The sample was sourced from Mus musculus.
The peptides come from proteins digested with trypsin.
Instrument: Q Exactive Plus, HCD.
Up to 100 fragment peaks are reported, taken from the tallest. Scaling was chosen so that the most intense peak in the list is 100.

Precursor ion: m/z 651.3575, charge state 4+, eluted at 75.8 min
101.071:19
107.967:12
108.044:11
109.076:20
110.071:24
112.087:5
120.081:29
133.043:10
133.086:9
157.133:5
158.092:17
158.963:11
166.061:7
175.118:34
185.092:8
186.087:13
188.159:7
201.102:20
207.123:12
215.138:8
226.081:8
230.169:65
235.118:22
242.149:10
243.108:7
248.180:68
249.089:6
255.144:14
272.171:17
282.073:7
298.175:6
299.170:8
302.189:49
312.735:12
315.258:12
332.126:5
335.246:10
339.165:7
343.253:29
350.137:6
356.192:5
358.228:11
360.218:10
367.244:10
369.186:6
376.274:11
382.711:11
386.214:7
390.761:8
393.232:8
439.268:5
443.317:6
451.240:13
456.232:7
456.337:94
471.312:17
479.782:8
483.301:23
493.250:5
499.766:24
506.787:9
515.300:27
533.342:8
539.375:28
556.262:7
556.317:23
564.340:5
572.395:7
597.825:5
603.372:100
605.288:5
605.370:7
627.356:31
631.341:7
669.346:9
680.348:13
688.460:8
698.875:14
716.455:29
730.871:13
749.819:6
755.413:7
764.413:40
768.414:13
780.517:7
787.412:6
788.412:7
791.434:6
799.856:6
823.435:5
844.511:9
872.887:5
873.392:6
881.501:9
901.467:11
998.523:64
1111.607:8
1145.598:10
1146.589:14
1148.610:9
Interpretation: [TMT6plex]-LLM[Oxidation]LQNALTTM[Oxidation]LPHHAGLNPR, near certain
Chemical formula: C111[13C]4H193N32[15N]O31S2; Precursor mass error: -3.0 ppm; Share of listed intensity explained: 59%; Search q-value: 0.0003; Protein: Cleavage and polyadenylation specificity factor subunit 1 (Cpsf1, Q9EPU4); Location: 1357-1377
Peak identities:
101.071	immonium Q
110.071	immonium H
112.087	immonium R-17
158.092	y1-17
175.118	y1
186.087	internal NA
207.123	internal PH-28
215.138	internal LT
230.169	cleaved tag
235.118	internal PH
242.149	internal LQ
243.108	internal QN
249.089	internal TM[Oxidation]
255.144	y2-17
272.171	y2
299.170	internal NAL
315.258	a1
332.126	internal TTM[Oxidation]-18
343.253	b1
350.137	internal TTM[Oxidation]
356.192	internal LQN
369.186	y3-17
382.711	y7^2+
386.214	y3
451.240	y8^2+
456.337	b2
499.766	y9^2+
539.375	b3-64
556.317	y5
603.372	b3
627.356	y6
680.348	y12^2+
688.460	a4
698.875	y13-64^2+
716.455	b4
730.871	y13^2+
755.413	y14-64^2+
764.413	y7
780.517	b5-64
787.412	y14^2+
844.511	b5
901.467	y8
998.523	y9
1111.607	y10